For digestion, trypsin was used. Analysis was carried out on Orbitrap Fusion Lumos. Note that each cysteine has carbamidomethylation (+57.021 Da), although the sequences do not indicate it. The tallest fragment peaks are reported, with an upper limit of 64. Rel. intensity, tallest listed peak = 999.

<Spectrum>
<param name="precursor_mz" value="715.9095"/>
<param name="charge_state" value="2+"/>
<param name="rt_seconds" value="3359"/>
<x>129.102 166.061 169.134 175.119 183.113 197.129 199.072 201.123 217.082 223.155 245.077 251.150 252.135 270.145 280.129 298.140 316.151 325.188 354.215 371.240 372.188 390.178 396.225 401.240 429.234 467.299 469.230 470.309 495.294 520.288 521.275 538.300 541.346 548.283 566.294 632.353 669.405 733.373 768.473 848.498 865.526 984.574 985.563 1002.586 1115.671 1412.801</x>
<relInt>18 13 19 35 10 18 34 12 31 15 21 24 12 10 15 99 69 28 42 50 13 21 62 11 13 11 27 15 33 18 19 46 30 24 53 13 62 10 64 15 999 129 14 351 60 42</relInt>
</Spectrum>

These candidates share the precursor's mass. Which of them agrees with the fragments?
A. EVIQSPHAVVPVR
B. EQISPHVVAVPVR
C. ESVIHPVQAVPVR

C, that is, ESVIHPVQAVPVR.

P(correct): 0.99
Ion assignments: 175.12 (y1), 371.24 (y3), 470.31 (y4), 541.35 (y5), 669.41 (y6), 768.47 (y7), 865.53 (y8), 1002.59 (y9), 1115.67 (y10), 217.08 (b2), 316.15 (b3), 429.23 (b4), 566.29 (b5), 354.22 (y3-NH3), 848.50 (y8-NH3), 985.56 (y9-NH3), 199.07 (b2-H2O), 298.14 (b3-H2O), 548.28 (b5-H2O), 401.24 (a4), 538.30 (a5), 169.13 (PV-CO internal), 197.13 (PV internal), 223.16 (IH-CO internal), 251.15 (IH internal), 325.19 (PVQ internal), 396.23 (PVQA internal), 495.29 (PVQAV internal)